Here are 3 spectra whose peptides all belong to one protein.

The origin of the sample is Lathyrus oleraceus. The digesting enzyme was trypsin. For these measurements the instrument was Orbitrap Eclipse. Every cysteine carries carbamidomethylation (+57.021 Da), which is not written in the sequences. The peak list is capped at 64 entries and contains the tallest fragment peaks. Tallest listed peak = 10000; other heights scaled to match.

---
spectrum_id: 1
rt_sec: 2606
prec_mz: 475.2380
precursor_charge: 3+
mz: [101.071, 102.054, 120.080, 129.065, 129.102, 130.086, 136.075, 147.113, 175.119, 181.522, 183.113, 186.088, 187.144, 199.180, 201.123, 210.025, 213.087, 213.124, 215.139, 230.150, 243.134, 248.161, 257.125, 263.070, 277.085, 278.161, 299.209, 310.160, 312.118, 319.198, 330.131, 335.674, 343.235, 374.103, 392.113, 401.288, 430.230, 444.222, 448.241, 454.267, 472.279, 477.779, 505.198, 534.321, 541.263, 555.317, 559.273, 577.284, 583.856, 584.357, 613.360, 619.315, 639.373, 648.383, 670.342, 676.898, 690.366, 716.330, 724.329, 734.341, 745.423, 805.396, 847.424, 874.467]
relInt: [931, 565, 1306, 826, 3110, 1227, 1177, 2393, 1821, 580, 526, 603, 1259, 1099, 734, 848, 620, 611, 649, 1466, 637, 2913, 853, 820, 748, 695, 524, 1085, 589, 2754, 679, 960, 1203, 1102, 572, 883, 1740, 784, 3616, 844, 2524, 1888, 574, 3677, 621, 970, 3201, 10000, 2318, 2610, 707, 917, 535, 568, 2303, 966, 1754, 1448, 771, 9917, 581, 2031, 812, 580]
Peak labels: 147.113 y1, 248.161 y2, 319.198 y3, 448.241 y4, 577.284 y5, 690.366 y6, 805.396 y7, 230.150 b2, 343.235 b3, 472.279 b4, 619.315 b5, 310.160 b5++, 734.341 b6, 847.424 b7, 129.102 y1-H2O, 130.086 y1-NH3, 430.230 y4-H2O, 559.273 y5-H2O, 213.124 b2-NH3, 454.267 b4-H2O, 555.317 b5-CH4SO, 670.342 b6-CH4SO, 716.330 b6-H2O, 187.144 internal-TI-CO, 215.139 internal-TI, 243.134 internal-IE, 263.070 internal-M(ox)D, 277.085 internal-EM(ox), 312.118 internal-EEA-H2O, 330.131 internal-EEA, 374.103 internal-EM(ox)D-H2O, 392.113 internal-EM(ox)D, 505.198 internal-IEM(ox)D, 102.054 Imm-E
Top hit: KTIEM(ox)DLEEATK
Confidence: very strong, 99%

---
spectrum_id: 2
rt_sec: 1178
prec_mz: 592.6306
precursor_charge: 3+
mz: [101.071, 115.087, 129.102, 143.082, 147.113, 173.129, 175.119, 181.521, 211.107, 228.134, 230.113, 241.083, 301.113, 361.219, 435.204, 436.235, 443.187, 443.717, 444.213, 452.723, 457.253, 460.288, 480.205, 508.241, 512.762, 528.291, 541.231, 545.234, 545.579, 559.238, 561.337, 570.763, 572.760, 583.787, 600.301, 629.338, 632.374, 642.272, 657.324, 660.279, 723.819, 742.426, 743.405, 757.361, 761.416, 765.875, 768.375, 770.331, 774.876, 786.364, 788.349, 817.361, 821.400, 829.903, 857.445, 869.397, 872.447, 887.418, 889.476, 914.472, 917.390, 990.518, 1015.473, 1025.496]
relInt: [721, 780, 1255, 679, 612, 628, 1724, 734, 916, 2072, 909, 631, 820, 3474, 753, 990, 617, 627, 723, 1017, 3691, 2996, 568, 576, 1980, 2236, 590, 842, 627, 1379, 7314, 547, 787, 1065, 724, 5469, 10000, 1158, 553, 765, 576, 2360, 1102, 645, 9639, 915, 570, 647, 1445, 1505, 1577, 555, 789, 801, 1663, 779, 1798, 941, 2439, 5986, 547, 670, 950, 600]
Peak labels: 175.119 y1, 361.219 y3, 460.288 y4, 561.337 y5, 632.374 y6, 761.416 y7, 889.476 y8, 990.518 y9, 774.876 y14++, 228.134 b2, 600.301 b5, 657.324 b6, 786.364 b7, 887.418 b8, 444.213 b8++, 1015.473 b9, 508.241 b9++, 572.760 b10++, 743.405 y7-H2O, 872.447 y8-NH3, 436.235 y8-H2O++, 765.875 y14-H2O++, 829.903 y15-H2O++, 211.107 b2-NH3, 869.397 b8-H2O, 435.204 b8-H2O++, 230.113 internal-TQ, 101.071 Imm-Q
Top hit: VQKDEGETQEATVSVR
Confidence: very strong, 99%

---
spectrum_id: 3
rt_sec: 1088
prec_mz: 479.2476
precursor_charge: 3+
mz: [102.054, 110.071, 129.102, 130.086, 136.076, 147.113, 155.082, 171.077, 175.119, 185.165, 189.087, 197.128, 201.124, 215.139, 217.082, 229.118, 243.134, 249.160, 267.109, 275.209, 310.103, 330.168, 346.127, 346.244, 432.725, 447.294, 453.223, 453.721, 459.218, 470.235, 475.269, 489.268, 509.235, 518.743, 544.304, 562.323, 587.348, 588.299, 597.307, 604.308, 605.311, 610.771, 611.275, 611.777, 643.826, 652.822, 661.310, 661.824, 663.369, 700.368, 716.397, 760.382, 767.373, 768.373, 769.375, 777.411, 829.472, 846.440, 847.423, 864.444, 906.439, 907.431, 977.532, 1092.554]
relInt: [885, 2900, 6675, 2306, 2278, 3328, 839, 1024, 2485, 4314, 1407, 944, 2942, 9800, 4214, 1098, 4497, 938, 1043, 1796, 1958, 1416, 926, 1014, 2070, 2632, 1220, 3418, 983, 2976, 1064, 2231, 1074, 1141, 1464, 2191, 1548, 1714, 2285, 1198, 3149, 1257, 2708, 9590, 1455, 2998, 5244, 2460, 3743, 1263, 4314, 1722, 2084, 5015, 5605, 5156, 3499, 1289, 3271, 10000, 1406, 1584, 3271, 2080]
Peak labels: 147.113 y1, 275.209 y2, 346.244 y3, 447.294 y4, 562.323 y5, 663.369 y6, 777.411 y7, 864.444 y8, 432.725 y8++, 977.532 y9, 489.268 y9++, 1092.554 y10, 597.307 y11++, 661.824 y12++, 243.134 b2, 129.102 y1-H2O, 130.086 y1-NH3, 544.304 y5-H2O, 760.382 y7-NH3, 846.440 y8-H2O, 847.423 y8-NH3, 588.299 y11-H2O++, 652.822 y12-H2O++, 215.139 a2, 189.087 internal-TD-CO, 201.124 internal-LS, 217.082 internal-TD, 229.118 internal-DL, 330.168 internal-TDL, 346.127 internal-ETD, 102.054 Imm-E
Top hit: LETDLSNTDTAKK
Confidence: very strong, 99%

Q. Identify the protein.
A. MAR-binding filament-like protein 1-1 (KIW84_074473, A0A9D4ZZZ5, Pisum sativum).

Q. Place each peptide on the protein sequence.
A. LETDLSNTDTAKK (335-347), KTIEMDLEEATK (684-695), VQKDEGETQEATVSVR (803-818).

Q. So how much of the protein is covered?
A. Residues covered: 41; residues in the protein: 829; coverage: 5%.